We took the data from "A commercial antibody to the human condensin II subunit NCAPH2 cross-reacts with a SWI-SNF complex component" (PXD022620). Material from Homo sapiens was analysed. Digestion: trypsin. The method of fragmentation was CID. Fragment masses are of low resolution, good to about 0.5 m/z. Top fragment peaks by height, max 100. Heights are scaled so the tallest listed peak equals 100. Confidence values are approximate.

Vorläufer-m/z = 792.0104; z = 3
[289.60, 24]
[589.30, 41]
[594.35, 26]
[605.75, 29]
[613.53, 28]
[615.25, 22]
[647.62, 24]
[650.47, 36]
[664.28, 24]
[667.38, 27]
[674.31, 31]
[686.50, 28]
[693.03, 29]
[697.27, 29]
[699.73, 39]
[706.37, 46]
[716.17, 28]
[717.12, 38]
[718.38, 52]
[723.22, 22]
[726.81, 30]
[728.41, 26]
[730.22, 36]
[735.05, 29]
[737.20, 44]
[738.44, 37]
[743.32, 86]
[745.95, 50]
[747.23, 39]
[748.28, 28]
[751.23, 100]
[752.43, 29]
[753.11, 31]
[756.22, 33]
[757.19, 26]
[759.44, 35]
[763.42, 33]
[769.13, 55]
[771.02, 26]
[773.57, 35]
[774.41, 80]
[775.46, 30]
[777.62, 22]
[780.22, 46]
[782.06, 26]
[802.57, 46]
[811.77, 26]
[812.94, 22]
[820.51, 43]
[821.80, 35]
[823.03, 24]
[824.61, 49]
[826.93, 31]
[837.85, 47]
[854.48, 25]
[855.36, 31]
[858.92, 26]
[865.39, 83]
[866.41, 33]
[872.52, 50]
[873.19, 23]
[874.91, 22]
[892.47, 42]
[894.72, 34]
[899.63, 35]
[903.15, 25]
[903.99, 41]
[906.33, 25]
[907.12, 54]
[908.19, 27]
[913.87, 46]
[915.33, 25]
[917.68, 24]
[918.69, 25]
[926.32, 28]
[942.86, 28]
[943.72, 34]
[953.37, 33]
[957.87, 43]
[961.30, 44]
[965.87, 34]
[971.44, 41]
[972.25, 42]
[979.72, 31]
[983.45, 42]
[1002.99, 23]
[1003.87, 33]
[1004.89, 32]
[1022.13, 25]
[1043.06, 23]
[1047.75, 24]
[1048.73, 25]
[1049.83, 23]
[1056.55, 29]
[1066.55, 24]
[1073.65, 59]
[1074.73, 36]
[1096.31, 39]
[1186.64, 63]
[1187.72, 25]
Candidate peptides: {"DEMEEWSASEAMLFEEALEK": "90%"}
PTMs: none | Molecular formula: C102H152N22O39S2 | Monoisotopic mass: 2373.0028 Da | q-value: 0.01 | Protein match: Metastasis-associated protein MTA2 (MTA2, O94776) | Position in protein: 263-282 | Neutral mass: 2373.009 Da
Identified fragments: 589.30 [y5]; 718.38 [y6]; 865.39 [y7]; 866.41 [y7 iso1]; 957.87 [b16^2+]